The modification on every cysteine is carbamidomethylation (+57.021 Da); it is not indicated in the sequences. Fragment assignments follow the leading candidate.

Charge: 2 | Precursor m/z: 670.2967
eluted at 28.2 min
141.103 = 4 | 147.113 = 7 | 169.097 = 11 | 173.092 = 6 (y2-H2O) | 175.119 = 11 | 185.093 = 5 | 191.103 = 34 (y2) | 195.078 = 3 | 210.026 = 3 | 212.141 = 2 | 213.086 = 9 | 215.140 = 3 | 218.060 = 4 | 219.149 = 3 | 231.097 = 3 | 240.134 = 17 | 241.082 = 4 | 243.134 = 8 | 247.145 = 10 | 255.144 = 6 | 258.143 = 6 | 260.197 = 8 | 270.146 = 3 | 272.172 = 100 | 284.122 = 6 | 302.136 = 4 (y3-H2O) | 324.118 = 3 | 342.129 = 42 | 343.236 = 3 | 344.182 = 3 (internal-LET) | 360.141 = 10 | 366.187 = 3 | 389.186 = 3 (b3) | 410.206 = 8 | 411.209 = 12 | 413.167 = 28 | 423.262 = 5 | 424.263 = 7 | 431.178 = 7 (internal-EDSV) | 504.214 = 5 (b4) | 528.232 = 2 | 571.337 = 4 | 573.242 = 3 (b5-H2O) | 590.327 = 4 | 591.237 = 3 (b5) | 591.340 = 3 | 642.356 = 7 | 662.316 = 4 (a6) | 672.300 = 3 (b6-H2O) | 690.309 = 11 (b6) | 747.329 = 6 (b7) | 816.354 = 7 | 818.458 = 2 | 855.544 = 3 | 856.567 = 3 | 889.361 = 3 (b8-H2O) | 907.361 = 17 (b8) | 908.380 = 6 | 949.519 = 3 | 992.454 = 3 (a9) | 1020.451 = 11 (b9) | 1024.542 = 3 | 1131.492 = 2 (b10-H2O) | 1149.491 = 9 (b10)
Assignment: KMEDSVGCLETA (high)
Modified residues: only the fixed ones; Calculated mass: 1338.5796 Da; Matched intensity: 25%; Bond coverage: 8 of 11; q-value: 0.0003; Source protein: Myosin-9 (MYH9, P35579); Position in protein: 1372-1383; Species: Homo sapiens; Cleavage: one end was not made by the enzyme; Order taken from the database: K1-E3, T11-A12

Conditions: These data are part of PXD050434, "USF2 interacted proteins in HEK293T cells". Sample organism: Homo sapiens. Experimental condition: strain: HEK293T; material: cells; genotype: overexpression of GFP-USF2; treatment: GFP-Trap pull-down (bait GFP-USF2); extract: GFP-Trap eluate. Proteolytic enzyme: trypsin. Acquired on Orbitrap Exploris 240 with HCD.